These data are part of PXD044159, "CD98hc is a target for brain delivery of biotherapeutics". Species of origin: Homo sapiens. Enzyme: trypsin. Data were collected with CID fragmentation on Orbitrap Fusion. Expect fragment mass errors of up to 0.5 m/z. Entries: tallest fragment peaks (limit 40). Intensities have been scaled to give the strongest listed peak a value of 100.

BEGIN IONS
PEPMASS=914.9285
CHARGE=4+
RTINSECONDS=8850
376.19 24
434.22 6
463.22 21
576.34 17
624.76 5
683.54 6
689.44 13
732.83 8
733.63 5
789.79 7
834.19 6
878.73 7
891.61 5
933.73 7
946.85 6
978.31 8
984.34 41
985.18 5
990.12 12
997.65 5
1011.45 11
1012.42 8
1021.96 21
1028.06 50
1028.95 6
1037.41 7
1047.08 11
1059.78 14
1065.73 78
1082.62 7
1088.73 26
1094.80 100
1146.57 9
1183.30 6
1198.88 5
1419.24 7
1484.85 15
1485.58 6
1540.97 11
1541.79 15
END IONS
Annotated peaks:
* 376.19 = y1 +K[TMT6plex]
* 463.22 = y2 +S
* 576.34 = y3 +I
* 689.44 = y4 +L
* 946.85 = b15^2
* 990.12 = b16^2 +S
* 1047.08 = b17^2 +L
* 1484.85 = b28^2
* 1540.97 = b29^2 +L
* 1419.24 = b27-18^2
Call: EC[Carbamidomethyl]ENC[Carbamidomethyl]DC[Carbamidomethyl]LQGFQLTHSLGGGTGSGMGTLLISK[TMT6plex] (confidence 90%)
Mods: carbamidomethylation on C2, carbamidomethylation on C5, carbamidomethylation on C7 and a TMT 6/10/11-plex tag on K32
Mass error: -2.5 ppm
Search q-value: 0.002
From protein: Tubulin beta-3 chain (TUBB3, Q13509)
Residues: 123-154
Taxon: Homo sapiens